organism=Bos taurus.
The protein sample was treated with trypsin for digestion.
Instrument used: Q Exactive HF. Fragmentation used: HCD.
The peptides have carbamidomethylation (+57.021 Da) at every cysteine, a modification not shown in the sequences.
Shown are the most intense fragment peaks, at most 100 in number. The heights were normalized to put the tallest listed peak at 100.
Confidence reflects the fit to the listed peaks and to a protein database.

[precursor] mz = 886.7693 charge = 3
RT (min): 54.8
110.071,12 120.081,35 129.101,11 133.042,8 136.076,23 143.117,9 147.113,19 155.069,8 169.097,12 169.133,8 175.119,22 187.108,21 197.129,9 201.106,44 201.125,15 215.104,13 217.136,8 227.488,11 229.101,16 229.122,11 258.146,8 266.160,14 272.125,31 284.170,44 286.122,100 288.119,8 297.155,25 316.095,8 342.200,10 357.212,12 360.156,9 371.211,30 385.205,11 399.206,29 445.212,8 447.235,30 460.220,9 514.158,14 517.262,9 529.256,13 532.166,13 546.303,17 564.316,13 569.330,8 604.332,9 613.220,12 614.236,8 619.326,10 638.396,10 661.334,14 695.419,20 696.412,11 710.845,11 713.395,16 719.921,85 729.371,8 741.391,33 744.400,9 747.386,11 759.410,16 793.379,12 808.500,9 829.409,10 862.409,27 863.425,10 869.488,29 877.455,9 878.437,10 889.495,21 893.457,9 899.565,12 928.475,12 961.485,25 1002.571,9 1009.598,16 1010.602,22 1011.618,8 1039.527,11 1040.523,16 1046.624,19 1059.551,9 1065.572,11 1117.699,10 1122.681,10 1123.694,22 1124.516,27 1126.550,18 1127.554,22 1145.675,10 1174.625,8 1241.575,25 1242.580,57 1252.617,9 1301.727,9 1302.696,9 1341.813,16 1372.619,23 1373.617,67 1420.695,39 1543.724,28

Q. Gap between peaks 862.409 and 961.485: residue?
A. Between the peaks lies a gap of 99.076, matching valine (V), for which the residue mass is 99.068.

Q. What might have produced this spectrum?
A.
  DVGILAMEVYFPAQYVDQTELEK, probability 99%

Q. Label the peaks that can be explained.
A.
147.11 → y1
619.33 → y5
747.39 → y6
862.41 → y7
961.49 → y8
1252.62 → y10
1420.70 → y12
710.85 → y12^2+
215.10 → b2
272.13 → b3
385.21 → b4
569.33 → b6
829.41 → b8
928.48 → b9
129.10 → y1-18
258.15 → y2-18
729.37 → y6-18
187.11 → a2
357.21 → a4
120.08 → Imm-F
136.08 → Imm-Y

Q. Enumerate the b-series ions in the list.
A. b2, b3, b4, b6, b8 and b9.

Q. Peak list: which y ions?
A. y1, y5, y6, y7, y8, y10 and y12.